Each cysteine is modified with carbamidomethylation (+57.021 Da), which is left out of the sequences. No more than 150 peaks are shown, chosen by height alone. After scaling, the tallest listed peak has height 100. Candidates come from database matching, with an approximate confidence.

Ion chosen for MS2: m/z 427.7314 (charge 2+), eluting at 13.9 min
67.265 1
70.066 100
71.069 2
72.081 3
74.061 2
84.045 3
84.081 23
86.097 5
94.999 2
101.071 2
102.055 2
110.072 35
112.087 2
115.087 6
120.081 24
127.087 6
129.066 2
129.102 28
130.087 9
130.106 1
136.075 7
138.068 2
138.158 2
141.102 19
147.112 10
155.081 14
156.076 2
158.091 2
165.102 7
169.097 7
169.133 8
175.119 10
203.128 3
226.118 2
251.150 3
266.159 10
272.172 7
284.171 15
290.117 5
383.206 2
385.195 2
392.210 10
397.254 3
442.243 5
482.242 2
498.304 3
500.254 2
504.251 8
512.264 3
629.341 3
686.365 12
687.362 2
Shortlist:
  APGMTLHK (prob. 99%)
Modifications: none
Mass error: +0.3 ppm
Explained intensity: 74%
Bond coverage: 7 of 7
Neutral mass: 853.448 Da
Order not shown by the fragments: none
Assignments: 70.066 imm P, 110.072 imm H, 129.102 y1-H2O, 84.081 imm K-NH3, 141.102 a2, 284.171 y2, 155.081 int. PG, 686.365 y6, 266.159 y2-H2O, 392.210 y7²⁺, 147.112 y1, 130.087 y1-NH3, 169.097 b2, 127.087 int. PG-CO, 86.097 imm L/I, 290.117 int. GMT, 397.254 y3, 629.341 y5, 251.150 int. LH, 498.304 y4, 500.254 int. PGMTL, 226.118 b3, 383.206 y7-H2O²⁺, 687.362 y6 iso1, 74.061 imm T, 71.069 imm P iso1, 130.106 y1-H2O iso1

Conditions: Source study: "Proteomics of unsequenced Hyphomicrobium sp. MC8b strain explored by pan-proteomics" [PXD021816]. Sampled organism(s): Hyphomicrobium sp. MC8b. Sample details: strain: MC8b; material: cells; medium: mineral minimal medium; time: exponential phase; genome: PRJEB40967. Proteins were digested with trypsin. These spectra were measured on Q Exactive HF.